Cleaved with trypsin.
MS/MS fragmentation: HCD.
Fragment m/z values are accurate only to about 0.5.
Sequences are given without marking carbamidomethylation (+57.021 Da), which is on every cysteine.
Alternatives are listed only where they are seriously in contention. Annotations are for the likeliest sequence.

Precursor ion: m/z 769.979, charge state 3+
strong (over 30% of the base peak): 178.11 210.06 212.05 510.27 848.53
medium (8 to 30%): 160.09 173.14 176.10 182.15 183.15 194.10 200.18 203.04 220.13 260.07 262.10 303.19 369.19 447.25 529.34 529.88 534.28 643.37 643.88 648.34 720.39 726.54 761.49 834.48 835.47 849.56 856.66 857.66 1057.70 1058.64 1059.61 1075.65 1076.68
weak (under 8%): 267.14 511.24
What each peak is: 220.13 is y2 | 267.14 is b2 | 510.27 is b4 | 720.39 is b6 | 834.48 is b7 | 203.04 is y2-NH3 | 511.24 is b4 M+1 | 835.47 is b7 M+1
Candidate: HEENPINPGVDQCCTSSYSN
Assignment confidence: 0.90
Modifications: only the fixed ones
Elemental formula: C92H138N28O38S2
Calculated monoisotopic mass: 2306.9168 Da
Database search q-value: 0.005
Specificity: one end was not made by the enzyme